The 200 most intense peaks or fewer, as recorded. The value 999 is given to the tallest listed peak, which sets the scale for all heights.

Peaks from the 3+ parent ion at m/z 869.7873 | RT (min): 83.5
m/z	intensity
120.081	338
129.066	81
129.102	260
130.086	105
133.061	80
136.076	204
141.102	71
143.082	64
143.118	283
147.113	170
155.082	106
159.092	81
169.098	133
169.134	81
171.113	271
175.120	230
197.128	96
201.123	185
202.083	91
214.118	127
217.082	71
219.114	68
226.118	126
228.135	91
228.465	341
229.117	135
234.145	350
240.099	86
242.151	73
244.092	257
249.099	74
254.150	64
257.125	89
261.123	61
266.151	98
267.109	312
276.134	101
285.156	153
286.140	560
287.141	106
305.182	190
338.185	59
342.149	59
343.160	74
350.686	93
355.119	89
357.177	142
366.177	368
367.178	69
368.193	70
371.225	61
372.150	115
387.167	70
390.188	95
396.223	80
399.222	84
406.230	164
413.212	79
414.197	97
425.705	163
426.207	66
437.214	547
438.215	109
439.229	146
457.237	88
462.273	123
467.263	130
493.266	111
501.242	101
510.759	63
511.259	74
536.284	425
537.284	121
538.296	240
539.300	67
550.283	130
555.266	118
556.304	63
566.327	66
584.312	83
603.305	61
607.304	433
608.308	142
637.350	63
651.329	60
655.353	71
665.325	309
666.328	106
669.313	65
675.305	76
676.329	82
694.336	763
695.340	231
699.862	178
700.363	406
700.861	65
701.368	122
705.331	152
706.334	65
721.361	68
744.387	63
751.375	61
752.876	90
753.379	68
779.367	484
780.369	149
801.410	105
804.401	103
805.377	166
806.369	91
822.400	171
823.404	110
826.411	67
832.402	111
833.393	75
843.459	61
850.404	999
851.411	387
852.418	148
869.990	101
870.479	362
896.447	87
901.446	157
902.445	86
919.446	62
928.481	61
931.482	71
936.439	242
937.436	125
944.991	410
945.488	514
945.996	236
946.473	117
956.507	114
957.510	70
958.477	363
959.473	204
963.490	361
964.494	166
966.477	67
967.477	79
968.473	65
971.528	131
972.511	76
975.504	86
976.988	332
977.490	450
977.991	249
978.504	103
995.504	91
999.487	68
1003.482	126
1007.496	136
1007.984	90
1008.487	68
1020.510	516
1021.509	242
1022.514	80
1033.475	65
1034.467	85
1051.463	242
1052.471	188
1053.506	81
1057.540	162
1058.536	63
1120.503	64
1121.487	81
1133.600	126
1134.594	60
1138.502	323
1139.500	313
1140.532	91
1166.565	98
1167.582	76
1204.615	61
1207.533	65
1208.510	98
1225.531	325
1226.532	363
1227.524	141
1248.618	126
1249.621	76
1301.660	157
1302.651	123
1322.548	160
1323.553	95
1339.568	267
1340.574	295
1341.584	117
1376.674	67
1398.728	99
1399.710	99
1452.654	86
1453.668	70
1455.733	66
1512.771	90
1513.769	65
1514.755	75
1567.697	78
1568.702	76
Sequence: AAAAATVVPPM[Oxidation]VGGPPFVGPVGFGPGDR 0.99
Theoretical neutral mass: 2606.3315 Da
Share of listed intensity explained: 20%
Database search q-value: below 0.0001
Source protein: RNA-binding protein 42 (RBM42, Q9BTD8)
Stretches of unproven order: A5-T6, P9-V12, G22-F23, G24-D27
Identified fragments:
945.488	y20-CH4SO++ isotope
977.490	y20++ isotope
944.991	y20-CH4SO++
958.477	y10
120.081	imm(F)
976.988	y20++
977.991	y20++ 2nd isotope
538.296	b7-H2O
945.996	y20-CH4SO++ 2nd isotope
175.120	y1
959.473	y10 isotope
699.862	y14++
1057.540	y11
901.446	y9
1301.660	y13
285.156	b4
705.331	y7
439.229	b6-H2O
214.118	b3
804.401	y8
501.242	y5
1398.728	y14
1512.771	y16
457.237	b6
902.445	y9 isotope
539.300	b7-H2O isotope
426.207	y4-H2O
1455.733	y15
1513.769	y16 isotope
706.334	y7 isotope
143.082	b2
1058.536	y11 isotope
556.304	b7
919.446	y19-H2O++
1204.615	y12
651.329	y13++
338.185	b5-H2O

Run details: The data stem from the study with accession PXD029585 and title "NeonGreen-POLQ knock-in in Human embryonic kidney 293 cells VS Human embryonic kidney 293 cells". The sample was obtained from Homo sapiens. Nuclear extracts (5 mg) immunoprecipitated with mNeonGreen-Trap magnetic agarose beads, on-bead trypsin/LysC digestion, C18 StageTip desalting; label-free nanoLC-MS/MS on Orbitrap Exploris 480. Sample details: strain: HEK-293T; material: nuclear extract; extract: mNeonGreen-Trap immunoprecipitation. Enzyme used for proteolysis: trypsin. The fragmentation method was HCD, and the measurements were made on Orbitrap Exploris 480.